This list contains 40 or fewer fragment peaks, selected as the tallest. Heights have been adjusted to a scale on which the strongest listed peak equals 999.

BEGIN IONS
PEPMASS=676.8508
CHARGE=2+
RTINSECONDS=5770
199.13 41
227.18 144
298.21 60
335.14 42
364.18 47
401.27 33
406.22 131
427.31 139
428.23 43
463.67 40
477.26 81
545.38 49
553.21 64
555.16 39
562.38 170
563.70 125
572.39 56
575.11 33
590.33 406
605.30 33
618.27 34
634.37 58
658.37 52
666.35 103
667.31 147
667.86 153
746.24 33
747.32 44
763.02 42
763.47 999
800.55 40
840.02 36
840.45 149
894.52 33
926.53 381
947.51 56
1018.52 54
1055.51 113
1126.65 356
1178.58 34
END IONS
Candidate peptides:
  LLAEYPLFAC[Carbamidomethyl]R	confident, 99%
Modifications: carbamidomethylation on C10; Molecular formula: C63H97N15O16S; Theoretical neutral mass: 1351.6958 Da; Precursor mass error: -6.5 ppm; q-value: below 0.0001; Protein: RmlD-like substrate binding domain-containing protein (AB1Y20_014353, A0AB34IG50); Position in protein: 293-303; Residues the ladder does not order: none
Marked peaks: 199.13 [a2], 227.18 [b2], 298.21 [b3], 335.14 [y2], 406.22 [y3], 427.31 [b4], 428.23 [b4 13C], 463.67 [y7(2+)], 553.21 [y4], 562.38 [a5], 563.70 [y9(2+)], 572.39 [b5-18], 590.33 [b5], 666.35 [y5], 667.86 [precursor-18(2+)], 763.47 [y6], 800.55 [b7], 926.53 [y7], 947.51 [b8], 1018.52 [b9], 1055.51 [y8], 1126.65 [y9], 1178.58 [b10]

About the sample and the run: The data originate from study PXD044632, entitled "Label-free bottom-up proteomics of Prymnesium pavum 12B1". The sample was prepared from Prymnesium parvum. Conditions of this sample: strain: 12B1; material: lyophilized cell pellet; extract: tryptic peptides (urea/SDS lysate). The protease used was trypsin. Acquired on Orbitrap Fusion with CID. MS2 resolution: low (0.5 m/z tolerance).